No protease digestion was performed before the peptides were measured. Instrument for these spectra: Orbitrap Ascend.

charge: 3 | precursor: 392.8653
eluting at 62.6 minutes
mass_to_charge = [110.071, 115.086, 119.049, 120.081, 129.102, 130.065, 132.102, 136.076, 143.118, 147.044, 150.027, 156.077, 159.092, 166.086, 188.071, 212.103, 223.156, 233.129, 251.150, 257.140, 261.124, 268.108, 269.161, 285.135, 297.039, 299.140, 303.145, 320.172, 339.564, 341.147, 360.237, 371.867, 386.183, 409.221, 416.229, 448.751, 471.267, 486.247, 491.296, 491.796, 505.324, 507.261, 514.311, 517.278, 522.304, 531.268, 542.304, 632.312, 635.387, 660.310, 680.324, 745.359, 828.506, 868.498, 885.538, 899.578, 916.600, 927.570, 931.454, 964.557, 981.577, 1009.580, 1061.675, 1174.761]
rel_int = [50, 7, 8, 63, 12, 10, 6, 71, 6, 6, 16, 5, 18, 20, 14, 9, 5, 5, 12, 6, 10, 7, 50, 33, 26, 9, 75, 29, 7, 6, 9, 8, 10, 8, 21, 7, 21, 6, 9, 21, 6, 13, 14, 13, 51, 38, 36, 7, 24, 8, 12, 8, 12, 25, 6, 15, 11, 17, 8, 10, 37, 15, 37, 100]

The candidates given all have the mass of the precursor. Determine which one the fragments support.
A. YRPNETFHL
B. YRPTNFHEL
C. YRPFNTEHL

Candidate A: YRPNETFHL.

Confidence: very high
Matched peaks:
ion	m/z
imm. H	110.071
imm. F	120.081
y1+	132.102
imm. Y	136.076
y2-H2O+	251.150
y2+	269.161
b2-NH3+	303.145
b2+	320.172
int PNE	341.147
int TFH	386.183
y3+	416.229
y8++	507.261
y4+	517.278
b4+	531.268
a5+	632.312
b5+	660.310